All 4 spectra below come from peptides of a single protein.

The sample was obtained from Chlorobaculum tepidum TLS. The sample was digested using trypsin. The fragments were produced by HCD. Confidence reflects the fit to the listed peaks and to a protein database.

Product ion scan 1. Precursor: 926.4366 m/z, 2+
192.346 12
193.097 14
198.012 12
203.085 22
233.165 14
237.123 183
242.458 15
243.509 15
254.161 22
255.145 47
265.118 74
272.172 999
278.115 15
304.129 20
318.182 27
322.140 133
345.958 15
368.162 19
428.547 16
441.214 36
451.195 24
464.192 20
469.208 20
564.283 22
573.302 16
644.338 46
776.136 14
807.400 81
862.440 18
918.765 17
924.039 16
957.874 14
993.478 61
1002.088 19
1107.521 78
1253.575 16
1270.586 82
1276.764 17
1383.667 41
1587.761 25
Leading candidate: TYGFLYNWYAVSDPR
Conf.: 99%
Peak assignments: 272.17 [y2], 237.12 [a2], 322.14 [b3], 1270.59 [y10], 807.40 [y7], 1107.52 [y9], 265.12 [b2], 993.48 [y8], 255.15 [y2-NH3], 644.34 [y6], 1383.67 [y11], 441.21 [a4], 318.18 [int(GFL)], 1587.76 [y13], 451.20 [b4-H2O], 254.16 [y2-H2O], 564.28 [b5-H2O], 304.13 [b3-H2O], 469.21 [b4], 464.19 [int(YNW)], 368.16 [int(YGF)], 573.30 [y5], 278.12 [int(YN)]

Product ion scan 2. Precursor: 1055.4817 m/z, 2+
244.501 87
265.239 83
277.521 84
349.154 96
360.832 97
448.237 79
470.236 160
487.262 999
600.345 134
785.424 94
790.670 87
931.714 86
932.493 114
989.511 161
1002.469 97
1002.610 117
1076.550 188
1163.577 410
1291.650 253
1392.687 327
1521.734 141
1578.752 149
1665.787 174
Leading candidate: WGNSSGETQSSGFNALPSGAR
Conf.: 99%
Peak assignments: 487.26 [y5], 1163.58 [y12], 1392.69 [y14], 1291.65 [y13], 1076.55 [y11], 1665.79 [y17], 989.51 [y10], 470.24 [y5-NH3], 1578.75 [y16], 1521.73 [y15], 600.35 [y6], 932.49 [y9], 785.42 [y8]

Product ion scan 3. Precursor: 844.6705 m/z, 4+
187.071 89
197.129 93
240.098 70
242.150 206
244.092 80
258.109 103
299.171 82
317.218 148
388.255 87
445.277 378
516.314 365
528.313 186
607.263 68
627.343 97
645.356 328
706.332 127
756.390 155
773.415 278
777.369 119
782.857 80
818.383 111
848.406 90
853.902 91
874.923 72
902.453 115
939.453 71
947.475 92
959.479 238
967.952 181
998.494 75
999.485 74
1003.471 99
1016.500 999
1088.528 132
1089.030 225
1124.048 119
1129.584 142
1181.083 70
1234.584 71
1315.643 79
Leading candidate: GLAPEGWHVATDKEWQALADALGGEQEAGAGLK
Conf.: 99%
Peak assignments: 1016.50 [y11], 445.28 [y5], 516.31 [y6], 645.36 [y7], 773.42 [y8], 959.48 [y10], 1089.03 [b20^2+ isotope], 242.15 [b3], 756.39 [y8-NH3], 317.22 [y3], 1129.58 [y12], 1088.53 [b20^2+], 706.33 [int(PEGWHV)], 1124.05 [b21^2+], 902.45 [y9], 258.11 [int(EQ)], 627.34 [y7-H2O], 947.48 [b9], 848.41 [b8], 187.07 [int(EG)], 388.26 [y4], 299.17 [int(ALGG)], 244.09 [int(GGE)], 1315.64 [y14], 998.49 [y11-H2O], 1234.58 [b12], 240.10 [int(EQ-H2O)], 607.26 [int(PEGWH)]

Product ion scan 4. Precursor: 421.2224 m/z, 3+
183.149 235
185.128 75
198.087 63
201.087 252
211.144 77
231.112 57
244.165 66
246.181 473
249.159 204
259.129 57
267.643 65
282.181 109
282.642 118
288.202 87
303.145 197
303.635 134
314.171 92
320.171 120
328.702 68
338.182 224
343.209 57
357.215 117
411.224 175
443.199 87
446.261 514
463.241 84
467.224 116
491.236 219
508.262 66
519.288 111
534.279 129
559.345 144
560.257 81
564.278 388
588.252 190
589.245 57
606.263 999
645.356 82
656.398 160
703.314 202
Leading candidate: YRNGDPIAEVK
Conf.: 99%
Peak assignments: 606.26 [b5], 446.26 [y4], 246.18 [y2], 201.09 [int(AE)], 183.15 [int(PI-CO)], 491.24 [b4], 703.31 [b6], 303.15 [b2-NH3], 588.25 [b5-H2O], 411.22 [int(PIAE)], 656.40 [y6], 559.35 [y5], 303.64 [b5^2+], 320.17 [b2], 357.22 [y3-H2O], 282.18 [int(PIA)], 314.17 [int(IAE)], 443.20 [int(RNGD)], 463.24 [a4], 211.14 [int(PI)], 185.13 [int(IA)], 328.70 [y6^2+]

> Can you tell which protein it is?
Fibrobacter succinogenes major paralogous domain-containing protein (CT0060, Q8KGA8).

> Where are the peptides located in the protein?
YRNGDPIAEVK (62-72), TYGFLYNWYAVSDPR (97-111), GLAPEGWHVATDKEWQALADALGGEQEAGAGLK (112-144), WGNSSGETQSSGFNALPSGAR (149-169).

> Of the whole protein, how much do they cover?
35%, that is 80 of 226 residues.